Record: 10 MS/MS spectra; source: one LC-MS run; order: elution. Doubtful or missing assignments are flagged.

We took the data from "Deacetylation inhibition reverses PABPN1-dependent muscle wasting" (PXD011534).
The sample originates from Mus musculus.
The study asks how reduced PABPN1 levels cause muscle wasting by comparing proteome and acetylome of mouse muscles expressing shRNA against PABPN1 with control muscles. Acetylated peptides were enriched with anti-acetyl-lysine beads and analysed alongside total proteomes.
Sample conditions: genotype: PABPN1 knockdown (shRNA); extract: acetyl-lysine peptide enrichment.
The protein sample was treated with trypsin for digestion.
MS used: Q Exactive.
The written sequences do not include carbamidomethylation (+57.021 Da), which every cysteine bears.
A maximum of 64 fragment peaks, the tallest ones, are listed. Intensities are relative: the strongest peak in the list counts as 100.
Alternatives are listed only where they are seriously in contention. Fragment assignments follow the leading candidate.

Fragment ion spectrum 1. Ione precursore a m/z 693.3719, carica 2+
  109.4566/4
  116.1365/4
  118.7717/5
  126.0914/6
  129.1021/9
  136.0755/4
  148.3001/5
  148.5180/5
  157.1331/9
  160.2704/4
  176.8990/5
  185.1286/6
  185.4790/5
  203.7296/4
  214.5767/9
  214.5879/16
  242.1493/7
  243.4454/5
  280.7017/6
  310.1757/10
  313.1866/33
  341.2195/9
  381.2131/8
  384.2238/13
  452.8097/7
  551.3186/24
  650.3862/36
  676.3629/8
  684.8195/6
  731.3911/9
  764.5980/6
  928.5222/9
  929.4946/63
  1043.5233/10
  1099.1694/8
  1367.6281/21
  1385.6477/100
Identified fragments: 731.3911 y6, 929.4946 y8 +PT, 1043.5233 y9 +N, 185.1286 b2 +AL, 242.1493 b3 +G, 129.1021 y1-H2O, 157.1331 a2, 126.0914 Imm-K(ac)-NH3
Peptide: ALGTNPTN[Deamidated]AEVK[Acetyl]K
Conf.: 0.50
Other candidates: none of these, probability 0.50
Precursor neutral mass: 1384.729 Da

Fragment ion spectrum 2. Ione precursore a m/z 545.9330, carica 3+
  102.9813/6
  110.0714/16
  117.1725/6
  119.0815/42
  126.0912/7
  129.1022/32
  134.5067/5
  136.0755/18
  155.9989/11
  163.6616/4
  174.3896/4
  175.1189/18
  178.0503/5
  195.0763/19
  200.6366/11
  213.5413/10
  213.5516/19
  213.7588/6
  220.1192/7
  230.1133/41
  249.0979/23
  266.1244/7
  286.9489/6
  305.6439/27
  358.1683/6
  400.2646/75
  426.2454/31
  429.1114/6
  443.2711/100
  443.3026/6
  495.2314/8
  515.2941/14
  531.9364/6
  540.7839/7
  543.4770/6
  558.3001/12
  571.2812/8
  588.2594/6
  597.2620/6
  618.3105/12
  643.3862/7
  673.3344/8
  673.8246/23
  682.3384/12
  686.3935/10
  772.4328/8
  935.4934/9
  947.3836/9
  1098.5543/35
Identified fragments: 175.1189 y1 +R, 400.2646 y3 +PK, 200.6366 y3++, 515.2941 y4 +D, 643.3862 y5 +K, 772.4328 y6 +E, 935.4934 y7 +Y, 1098.5543 y8 +Y, 618.3105 y9++ +H, 682.3384 y10++ +Q, 673.3344 y10-H2O++, 673.8246 y10-NH3++, 110.0714 Imm-H, 136.0755 Imm-Y
Peptide: [Acetyl]-TQQHYYEKDPKR isolated at M+1
Conf.: 0.95
Mods: acetylation on the N-terminus; Cleavages seen: 9 of 11; Precursor neutral mass: 1634.777 Da (M+1 peak)

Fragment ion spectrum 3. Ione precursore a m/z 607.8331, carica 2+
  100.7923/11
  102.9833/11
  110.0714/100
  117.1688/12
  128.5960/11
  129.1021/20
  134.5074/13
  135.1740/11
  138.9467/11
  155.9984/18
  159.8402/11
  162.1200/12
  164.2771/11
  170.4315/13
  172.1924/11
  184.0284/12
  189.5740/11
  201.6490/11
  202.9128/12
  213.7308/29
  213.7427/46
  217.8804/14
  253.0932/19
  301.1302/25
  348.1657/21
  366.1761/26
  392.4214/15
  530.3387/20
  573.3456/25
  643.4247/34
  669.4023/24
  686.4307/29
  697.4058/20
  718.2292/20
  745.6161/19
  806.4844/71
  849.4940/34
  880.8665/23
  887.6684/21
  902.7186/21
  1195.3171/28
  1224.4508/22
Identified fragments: 573.3456 y4, 686.4307 y5 +I, 849.4940 y6 +Y, 366.1761 b3 +IDH, 669.4023 y5-NH3, 348.1657 b3-H2O, 110.0714 Imm-H
Peptide: IDHYIVQK[Carbamyl]R
Conf.: 0.40
Other candidates: none of these, probability 0.60
Precursor neutral mass: 1213.652 Da

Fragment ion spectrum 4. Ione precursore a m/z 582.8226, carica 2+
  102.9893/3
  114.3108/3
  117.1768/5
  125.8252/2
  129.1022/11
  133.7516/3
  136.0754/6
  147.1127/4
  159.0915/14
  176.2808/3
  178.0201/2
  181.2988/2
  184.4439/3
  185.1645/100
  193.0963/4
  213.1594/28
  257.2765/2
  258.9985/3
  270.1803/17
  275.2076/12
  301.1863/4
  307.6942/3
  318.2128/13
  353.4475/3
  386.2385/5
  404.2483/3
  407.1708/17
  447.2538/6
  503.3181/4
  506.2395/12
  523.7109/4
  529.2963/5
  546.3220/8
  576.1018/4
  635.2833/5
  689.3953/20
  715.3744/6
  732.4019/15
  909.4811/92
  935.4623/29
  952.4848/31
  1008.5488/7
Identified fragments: 147.1127 y1 +K, 318.2128 y2 +K[Carbamyl], 447.2538 y3 +E, 546.3220 y4 +V, 732.4019 y5 +W, 952.4848 y7 +GY, 213.1594 b2 +IV, 270.1803 b3 +G, 129.1022 y1-H2O, 301.1863 y2-NH3, 529.2963 y4-NH3, 715.3744 y5-NH3, 935.4623 y7-NH3, 185.1645 a2, 407.1708 internal GYW, 506.2395 internal VGYW, 136.0754 Imm-Y, 159.0915 Imm-W
Peptide: IVGYWVEK[Carbamyl]K
Conf.: 0.90
Mods: carbamylation on K8; Cleavages seen: 7 of 8; Precursor neutral mass: 1163.631 Da

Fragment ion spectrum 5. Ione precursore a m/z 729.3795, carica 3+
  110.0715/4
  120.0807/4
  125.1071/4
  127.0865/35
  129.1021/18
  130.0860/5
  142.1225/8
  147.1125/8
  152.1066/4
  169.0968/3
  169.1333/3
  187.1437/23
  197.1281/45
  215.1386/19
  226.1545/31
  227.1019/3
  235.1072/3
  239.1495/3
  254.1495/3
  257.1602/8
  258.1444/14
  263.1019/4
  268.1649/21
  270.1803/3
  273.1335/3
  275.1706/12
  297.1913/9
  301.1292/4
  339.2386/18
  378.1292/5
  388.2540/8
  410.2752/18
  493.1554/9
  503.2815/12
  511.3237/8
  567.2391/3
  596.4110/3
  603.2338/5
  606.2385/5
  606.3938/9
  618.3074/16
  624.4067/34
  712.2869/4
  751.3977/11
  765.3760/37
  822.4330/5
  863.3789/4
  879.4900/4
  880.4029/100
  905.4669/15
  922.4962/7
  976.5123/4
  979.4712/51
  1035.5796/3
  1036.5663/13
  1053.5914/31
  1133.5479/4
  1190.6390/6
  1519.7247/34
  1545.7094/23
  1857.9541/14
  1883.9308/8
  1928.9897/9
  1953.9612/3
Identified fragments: 147.1125 y1 +K, 275.1706 y2 +Q, 388.2540 y3 +I, 503.2815 y4 +D, 618.3074 y5 +D, 765.3760 y6 +F, 880.4029 y7 +D, 979.4712 y8 +V, 215.1386 b2 +LT, 511.3237 b5 +APK, 624.4067 b6 +I, 1036.5663 b10, 129.1021 y1-H2O, 130.0860 y1-NH3, 257.1602 y2-H2O, 258.1444 y2-NH3, 863.3789 y7-NH3, 1953.9612 y17-NH3, 197.1281 b2-H2O, 268.1649 b3-H2O, 606.3938 b6-H2O, 187.1437 a2, 596.4110 a6, 169.0968 internal AP, 226.1545 internal PK, 227.1019 internal PE, 235.1072 internal DF-CO, 263.1019 internal DF, 270.1803 internal K[Acetyl]V, 297.1913 internal APK, 339.2386 internal PKI, 378.1292 internal DFD, 410.2752 internal APKI, 493.1554 internal DFDD, 120.0807 Imm-F
Peptide: LTAPKIPEGEK[Acetyl]VDFDDIQK isolated at M+1
Conf.: 0.99
Mods: acetylation on K11; Cleavages seen: 12 of 18; Precursor neutral mass: 2185.117 Da (M+1 peak)

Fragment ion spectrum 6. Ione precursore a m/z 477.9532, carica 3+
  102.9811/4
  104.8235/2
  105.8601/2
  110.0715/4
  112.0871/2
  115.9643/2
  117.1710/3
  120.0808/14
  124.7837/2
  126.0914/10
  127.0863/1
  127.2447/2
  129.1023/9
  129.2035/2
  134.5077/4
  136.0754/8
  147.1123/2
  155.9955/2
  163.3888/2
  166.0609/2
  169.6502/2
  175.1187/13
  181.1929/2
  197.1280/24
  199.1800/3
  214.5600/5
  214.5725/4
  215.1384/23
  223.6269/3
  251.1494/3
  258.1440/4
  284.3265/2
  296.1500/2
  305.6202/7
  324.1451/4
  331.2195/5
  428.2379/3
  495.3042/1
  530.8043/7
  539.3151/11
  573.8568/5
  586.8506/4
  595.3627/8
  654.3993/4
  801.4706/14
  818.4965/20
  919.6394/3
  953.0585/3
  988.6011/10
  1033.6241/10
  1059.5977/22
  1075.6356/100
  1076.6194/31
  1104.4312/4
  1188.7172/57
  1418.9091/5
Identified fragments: 175.1187 y1 +R, 331.2195 y2 +R, 818.4965 y6, 988.6011 y7 +K[Acetyl], 1075.6356 y8 +S, 1188.7172 y9 +I, 428.2379 y3-NH3, 654.3993 y5-NH3, 801.4706 y6-NH3, 215.1384 a2, 258.1440 internal SK[Acetyl], 112.0871 Imm-R-NH3, 120.0808 Imm-F, 126.0914 Imm-K(ac)-NH3
Peptide: ELISK[Acetyl]FLLNRR isolated at M+1
Conf.: 0.99
Mods: acetylation on K5; Cleavages seen: 6 of 10; Precursor neutral mass: 1430.838 Da (M+1 peak)

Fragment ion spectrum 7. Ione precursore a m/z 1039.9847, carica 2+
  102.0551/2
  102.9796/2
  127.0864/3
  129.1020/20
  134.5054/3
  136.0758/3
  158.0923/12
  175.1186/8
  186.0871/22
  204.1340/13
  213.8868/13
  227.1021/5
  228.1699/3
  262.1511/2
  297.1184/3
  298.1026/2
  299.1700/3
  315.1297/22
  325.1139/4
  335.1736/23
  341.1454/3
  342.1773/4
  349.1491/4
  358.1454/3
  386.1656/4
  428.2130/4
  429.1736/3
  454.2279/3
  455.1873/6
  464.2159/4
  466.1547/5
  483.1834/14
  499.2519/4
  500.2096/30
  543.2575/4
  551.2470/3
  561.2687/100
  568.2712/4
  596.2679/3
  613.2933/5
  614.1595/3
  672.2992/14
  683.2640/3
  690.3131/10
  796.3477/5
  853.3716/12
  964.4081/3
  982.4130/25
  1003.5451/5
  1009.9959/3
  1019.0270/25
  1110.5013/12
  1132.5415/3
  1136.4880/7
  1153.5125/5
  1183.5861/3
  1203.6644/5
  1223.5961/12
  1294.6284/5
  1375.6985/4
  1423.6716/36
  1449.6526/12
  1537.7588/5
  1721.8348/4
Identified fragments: 204.1340 y2 +GK, 335.1736 y3 +M, 464.2159 y4 +E, 561.2687 y5 +P, 690.3131 y6 +E, 853.3716 y7 +Y, 982.4130 y8 +E, 186.0871 b2 +NA, 315.1297 b3 +E, 429.1736 b4 +N, 500.2096 b5 +A, 613.2933 b6 +I, 129.1020 y1-H2O, 543.2575 y5-H2O, 672.2992 y6-H2O, 964.4081 y8-H2O, 297.1184 b3-H2O, 298.1026 b3-NH3, 483.1834 b5-NH3, 596.2679 b6-NH3, 796.3477 b8-NH3, 158.0923 a2, 227.1021 internal EP, 299.1700 internal NAI, 358.1454 internal PEM, 386.1656 internal AENA, 428.2130 internal ENAI, 102.0551 Imm-E, 136.0758 Imm-Y
Peptide: NAENAIEALK[Acetyl]EYEPEMGK isolated at M+1
Conf.: 0.99
Mods: acetylation on K10; Cleavages seen: 12 of 17; Precursor neutral mass: 2077.955 Da (M+1 peak)

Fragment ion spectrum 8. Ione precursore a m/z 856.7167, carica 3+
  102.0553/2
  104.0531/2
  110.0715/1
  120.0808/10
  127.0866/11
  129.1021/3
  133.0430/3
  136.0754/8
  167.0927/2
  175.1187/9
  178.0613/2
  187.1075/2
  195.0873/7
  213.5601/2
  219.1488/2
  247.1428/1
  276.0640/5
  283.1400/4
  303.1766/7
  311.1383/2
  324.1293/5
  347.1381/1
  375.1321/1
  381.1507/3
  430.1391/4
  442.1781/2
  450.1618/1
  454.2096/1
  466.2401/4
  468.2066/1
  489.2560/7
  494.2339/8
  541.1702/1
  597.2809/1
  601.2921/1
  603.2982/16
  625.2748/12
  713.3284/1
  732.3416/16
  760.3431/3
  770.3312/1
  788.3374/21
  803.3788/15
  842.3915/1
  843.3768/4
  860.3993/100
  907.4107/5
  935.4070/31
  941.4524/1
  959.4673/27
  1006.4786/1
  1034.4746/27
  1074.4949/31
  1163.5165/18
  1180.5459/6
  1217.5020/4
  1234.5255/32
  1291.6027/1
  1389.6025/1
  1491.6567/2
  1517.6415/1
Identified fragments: 175.1187 y1 +R, 303.1766 y2 +Q, 489.2560 y3 +W, 603.2982 y4 +N, 732.3416 y5 +E, 803.3788 y6 +A, 860.3993 y7 +G, 959.4673 y8 +V, 1074.4949 y9 +D, 1234.5255 y10 +C, 195.0873 b2 +GH, 324.1293 b3 +E, 381.1507 b4 +G, 494.2339 b5 +I, 625.2748 b6 +M, 788.3374 b7 +Y, 935.4070 b8 +F, 468.2066 b8++, 1034.4746 b9 +V, 1163.5165 b10 +E, 842.3915 y7-H2O, 843.3768 y7-NH3, 941.4524 y8-H2O, 1217.5020 y10-NH3, 770.3312 b7-H2O, 167.0927 a2, 466.2401 a5, 597.2809 a6, 760.3431 a7, 907.4107 a8, 1006.4786 a9, 219.1488 internal FV-CO, 247.1428 internal FV, 276.0640 internal CD, 311.1383 internal YF, 375.1321 internal CDV, 442.1781 internal MYF, 102.0553 Imm-E, 104.0531 Imm-M, 110.0715 Imm-H, 120.0808 Imm-F, 133.0430 Imm-C(cam), 136.0754 Imm-Y
Peptide: GHEGIMYFVEK[Acetyl]CDVGAENWQR isolated at M+1
Conf.: 0.99
Mods: acetylation on K11; Cleavages seen: 19 of 20; Precursor neutral mass: 2567.128 Da (M+1 peak)

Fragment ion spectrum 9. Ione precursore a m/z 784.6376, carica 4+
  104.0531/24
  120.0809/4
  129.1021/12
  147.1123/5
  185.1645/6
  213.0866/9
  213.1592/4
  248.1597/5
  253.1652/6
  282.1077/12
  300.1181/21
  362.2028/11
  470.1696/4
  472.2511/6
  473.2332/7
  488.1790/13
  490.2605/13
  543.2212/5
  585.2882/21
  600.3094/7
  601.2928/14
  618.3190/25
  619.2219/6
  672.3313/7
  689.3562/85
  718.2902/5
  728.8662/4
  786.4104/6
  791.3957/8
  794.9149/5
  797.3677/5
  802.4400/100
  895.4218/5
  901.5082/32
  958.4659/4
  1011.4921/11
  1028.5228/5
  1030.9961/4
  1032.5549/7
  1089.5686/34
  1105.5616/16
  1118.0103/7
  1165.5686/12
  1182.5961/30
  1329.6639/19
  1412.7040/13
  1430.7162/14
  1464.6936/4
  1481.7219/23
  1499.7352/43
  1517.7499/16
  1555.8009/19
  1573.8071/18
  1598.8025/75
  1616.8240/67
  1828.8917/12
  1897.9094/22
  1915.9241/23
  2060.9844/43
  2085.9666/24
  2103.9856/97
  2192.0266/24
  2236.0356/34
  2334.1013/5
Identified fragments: 147.1123 y1 +K, 248.1597 y2 +T, 362.2028 y3 +N, 490.2605 y4 +Q, 618.3190 y5 +Q, 689.3562 y6 +A, 802.4400 y7 +L, 901.5082 y8 +V, 1032.5549 y9 +M, 1089.5686 y10 +G, 585.2882 b4, 797.3677 b6 +PD, 1011.4921 b8 +TI, 1182.5961 b9 +K[Carbamyl], 1329.6639 b10 +F, 1430.7162 b11 +T, 1517.7499 b12 +S, 1616.8240 b13 +V, 1828.8917 b15 +PD, 1915.9241 b16 +S, 958.4659 b16++, 2103.9856 b18 +MG, 1118.0103 b19++ +M, 2334.1013 b20 +V, 129.1021 y1-H2O, 472.2511 y4-H2O, 473.2332 y4-NH3, 600.3094 y5-H2O, 601.2928 y5-NH3, 672.3313 y6-NH3, 895.4218 y17-NH3++, 1165.5686 b9-NH3, 1412.7040 b11-H2O, 1499.7352 b12-H2O, 1598.8025 b13-H2O, 1897.9094 b16-H2O, 2085.9666 b18-H2O, 185.1645 internal VL-CO, 213.0866 internal PD, 213.1592 internal VL, 282.1077 internal PDS-H2O, 300.1181 internal PDS, 488.1790 internal PDSMG, 619.2219 internal PDSMGM, 104.0531 Imm-M, 120.0809 Imm-F
Peptide: YRQHPDTIK[Carbamyl]FTSVPDSMGMVLAQQNTK
Conf.: 0.90
Mods: carbamylation on K9; Cleavages seen: 20 of 26; Precursor neutral mass: 3134.521 Da

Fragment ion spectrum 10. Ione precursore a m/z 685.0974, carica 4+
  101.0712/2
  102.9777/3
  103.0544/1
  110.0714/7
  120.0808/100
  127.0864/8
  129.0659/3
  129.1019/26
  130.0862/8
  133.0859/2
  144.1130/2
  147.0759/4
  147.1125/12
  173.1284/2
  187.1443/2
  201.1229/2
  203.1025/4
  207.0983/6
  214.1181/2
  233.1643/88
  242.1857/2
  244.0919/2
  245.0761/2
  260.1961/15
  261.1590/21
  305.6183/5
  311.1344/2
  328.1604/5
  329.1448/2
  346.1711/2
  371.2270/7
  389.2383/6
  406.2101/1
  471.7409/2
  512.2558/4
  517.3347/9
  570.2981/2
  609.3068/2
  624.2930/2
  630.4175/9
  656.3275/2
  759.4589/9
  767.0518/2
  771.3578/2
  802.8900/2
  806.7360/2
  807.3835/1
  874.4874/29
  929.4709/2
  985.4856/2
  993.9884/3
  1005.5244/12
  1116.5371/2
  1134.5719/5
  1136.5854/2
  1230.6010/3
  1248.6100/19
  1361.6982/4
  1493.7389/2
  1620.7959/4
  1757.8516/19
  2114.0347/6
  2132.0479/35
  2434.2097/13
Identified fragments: 147.1125 y1 +K, 260.1961 y2 +L, 389.2383 y3 +E, 517.3347 y4 +K, 630.4175 y5 +L, 759.4589 y6 +E, 874.4874 y7 +D, 1005.5244 y8 +M, 1134.5719 y9 +E, 1248.6100 y10 +N, 1361.6982 y11 +L, 1620.7959 y13 +QM, 1757.8516 y14 +H, 2132.0479 y17 +FQV, 261.1590 b2 +FL, 129.1019 y1-H2O, 130.0862 y1-NH3, 242.1857 y2-H2O, 371.2270 y3-H2O, 1230.6010 y10-H2O, 2114.0347 y17-H2O, 233.1643 a2, 173.1284 internal LS-CO, 201.1229 internal LS, 244.0919 internal NE, 245.0761 internal DE, 101.0712 Imm-Q, 110.0714 Imm-H, 120.0808 Imm-F
Peptide: FLSSK[Acetyl]FQVHQMLNEMDELKELK isolated at M+1
Conf.: 0.98
Mods: acetylation on K5; Cleavages seen: 15 of 21; Precursor neutral mass: 2736.360 Da (M+1 peak)